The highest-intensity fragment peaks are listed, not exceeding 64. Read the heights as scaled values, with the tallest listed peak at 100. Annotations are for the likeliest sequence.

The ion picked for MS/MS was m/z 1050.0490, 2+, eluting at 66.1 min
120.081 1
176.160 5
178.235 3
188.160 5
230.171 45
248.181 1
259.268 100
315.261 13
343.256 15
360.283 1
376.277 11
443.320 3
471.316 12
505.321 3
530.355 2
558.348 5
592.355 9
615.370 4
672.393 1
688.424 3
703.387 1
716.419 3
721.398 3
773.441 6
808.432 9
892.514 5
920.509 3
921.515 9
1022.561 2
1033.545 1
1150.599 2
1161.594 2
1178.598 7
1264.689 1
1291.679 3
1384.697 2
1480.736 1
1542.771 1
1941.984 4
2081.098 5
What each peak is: [(120.081, "imm(F)"), (230.171, "whole tag"), (315.261, "a1"), (343.256, "b1"), (376.277, "y1"), (443.320, "a2"), (471.316, "b2"), (505.321, "y2"), (530.355, "a3"), (558.348, "b3"), (592.355, "y3"), (615.370, "b4"), (688.424, "a5"), (703.387, "y4-H2O"), (716.419, "b5"), (721.398, "y4"), (773.441, "b6"), (808.432, "y5"), (892.514, "a7"), (920.509, "b7"), (921.515, "y6"), (1150.599, "a9"), (1161.594, "y8-H2O"), (1178.598, "b9"), (1291.679, "b10")]
Candidate: (tmt)-LQSGTGFEELSESEK(tmt), 0.99
Elemental formula: C85[13C]8H149N19[15N]2O33
Intensity explained: 57%
Bond coverage: 13 of 14
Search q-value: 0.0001
Protein: FMN-dependent NADH:quinone oxidoreductase 2 (azoR2, O32224)
Species: Bacillus subtilis

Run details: Species sampled: Bacillus subtilis PY79. Conditions of this sample: strain: PY79; material: mature spores; extract: high pH reversed-phase peptide fraction; fraction: 3. The proteins had been digested by trypsin. Acquisition instrument: Orbitrap Fusion.